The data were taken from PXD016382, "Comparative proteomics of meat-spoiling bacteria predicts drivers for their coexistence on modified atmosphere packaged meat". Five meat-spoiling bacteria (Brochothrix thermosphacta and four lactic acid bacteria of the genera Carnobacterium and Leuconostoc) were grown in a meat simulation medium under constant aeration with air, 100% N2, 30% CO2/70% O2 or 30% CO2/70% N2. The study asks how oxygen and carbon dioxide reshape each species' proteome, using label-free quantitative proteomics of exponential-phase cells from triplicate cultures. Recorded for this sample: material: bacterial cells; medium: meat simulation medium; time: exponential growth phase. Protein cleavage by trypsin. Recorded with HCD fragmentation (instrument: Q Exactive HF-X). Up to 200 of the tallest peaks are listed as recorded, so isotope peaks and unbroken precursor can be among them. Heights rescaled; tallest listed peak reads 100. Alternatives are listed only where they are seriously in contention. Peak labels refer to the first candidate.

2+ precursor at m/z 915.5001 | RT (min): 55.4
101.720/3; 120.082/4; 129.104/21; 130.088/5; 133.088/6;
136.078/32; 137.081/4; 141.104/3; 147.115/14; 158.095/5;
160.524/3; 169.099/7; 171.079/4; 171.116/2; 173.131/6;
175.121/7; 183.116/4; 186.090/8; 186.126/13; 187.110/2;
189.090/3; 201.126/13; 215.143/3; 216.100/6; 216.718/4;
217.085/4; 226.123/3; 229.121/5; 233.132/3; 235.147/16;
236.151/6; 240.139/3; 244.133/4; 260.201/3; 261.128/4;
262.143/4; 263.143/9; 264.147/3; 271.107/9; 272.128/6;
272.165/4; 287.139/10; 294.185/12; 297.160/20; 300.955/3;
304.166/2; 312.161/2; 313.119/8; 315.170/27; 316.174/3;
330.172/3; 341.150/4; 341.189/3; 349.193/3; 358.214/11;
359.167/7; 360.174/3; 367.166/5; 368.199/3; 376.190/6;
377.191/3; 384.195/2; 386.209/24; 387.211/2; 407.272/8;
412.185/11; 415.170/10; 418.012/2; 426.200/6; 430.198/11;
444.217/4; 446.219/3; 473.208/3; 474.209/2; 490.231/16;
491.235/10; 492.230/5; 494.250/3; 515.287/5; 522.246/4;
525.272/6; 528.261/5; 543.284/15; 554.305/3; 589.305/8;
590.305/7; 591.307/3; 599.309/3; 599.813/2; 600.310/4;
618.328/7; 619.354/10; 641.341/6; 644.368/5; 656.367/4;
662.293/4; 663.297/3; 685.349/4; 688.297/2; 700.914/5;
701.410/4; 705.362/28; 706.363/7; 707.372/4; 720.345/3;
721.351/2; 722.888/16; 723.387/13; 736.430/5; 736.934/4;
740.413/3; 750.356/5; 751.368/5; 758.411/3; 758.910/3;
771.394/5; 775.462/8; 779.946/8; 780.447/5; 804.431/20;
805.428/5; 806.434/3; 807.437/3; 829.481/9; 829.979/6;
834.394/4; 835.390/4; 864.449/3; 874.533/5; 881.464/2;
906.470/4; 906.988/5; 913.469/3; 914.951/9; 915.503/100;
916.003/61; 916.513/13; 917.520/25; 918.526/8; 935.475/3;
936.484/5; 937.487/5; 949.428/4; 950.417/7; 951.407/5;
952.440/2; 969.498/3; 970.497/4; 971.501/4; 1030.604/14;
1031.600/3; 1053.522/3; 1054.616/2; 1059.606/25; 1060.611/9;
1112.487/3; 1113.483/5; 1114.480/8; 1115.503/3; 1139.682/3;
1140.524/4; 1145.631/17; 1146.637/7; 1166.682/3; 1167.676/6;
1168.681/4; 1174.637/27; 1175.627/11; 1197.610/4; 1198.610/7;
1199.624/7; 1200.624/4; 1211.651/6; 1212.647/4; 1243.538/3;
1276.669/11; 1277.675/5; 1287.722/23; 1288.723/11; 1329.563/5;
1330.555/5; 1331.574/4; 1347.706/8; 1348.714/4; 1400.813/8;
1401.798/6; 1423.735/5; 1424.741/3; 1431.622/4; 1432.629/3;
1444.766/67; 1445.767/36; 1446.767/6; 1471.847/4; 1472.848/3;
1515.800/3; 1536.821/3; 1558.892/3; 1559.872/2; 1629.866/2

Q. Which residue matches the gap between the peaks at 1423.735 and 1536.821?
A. The spacing of 113.086 matches leucine or isoleucine (L/I), whose residue mass is 113.084.

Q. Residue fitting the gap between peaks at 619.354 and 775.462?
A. The step is 156.108; arginine (R) has residue mass 156.101 and matches it.

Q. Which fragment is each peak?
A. 147.115 y1; 294.185 y2; 407.272 y3; 619.354 y5; 775.462 y6; 874.533 y7; 1059.606 y9; 1174.637 y10; 1287.722 y11; 644.368 y11²⁺; 1400.813 y12; 700.914 y12²⁺; 1471.847 y13; 736.430 y13²⁺; 1558.892 y14; 779.946 y14²⁺; 829.481 y15²⁺; 272.128 b3; 359.167 b4; 430.198 b5; 543.284 b6; 656.367 b7; 771.394 b8; 1211.651 b12; 1423.735 b14; 1536.821 b15; 129.104 y1-H2O; 130.088 y1-NH3; 341.150 b4-H2O; 412.185 b5-H2O; 525.272 b6-H2O; 244.133 a3; 515.287 a6; 906.988 prec-NH3²⁺; 915.503 prec²⁺; 272.165 int(SAL); 376.190 int(DIF); 120.082 imm. F; 360.174 b4 13C; 377.191 int(DIF) 13C; 701.410 y12²⁺ 13C; 736.934 y13²⁺ 13C; 780.447 y14²⁺ 13C; 829.979 y15²⁺ 13C; 916.003 prec²⁺ 13C; 916.513 prec²⁺ 13C2; 1060.611 y9 13C; 1288.723 y11 13C; 1424.741 b14 13C; 1472.848 y13 13C

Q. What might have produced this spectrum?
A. GDVSALLDGQVRPDIFK (99%)
Likely co-fragmented peptide: VTNAPAMDILVSSNLER, charge 2, m/z 915.49; its peaks: 175.121 y1; 201.126 b2; 304.166 y2; 315.170 b3; 386.209 b4; 618.328 y5; 705.362 y6; 804.431 y7; 917.520 y8; 1030.604 y9; 1145.631 y10; 1212.647 b12; 1276.669 y11; 1347.706 y12; 1444.766 y13; 1515.800 y14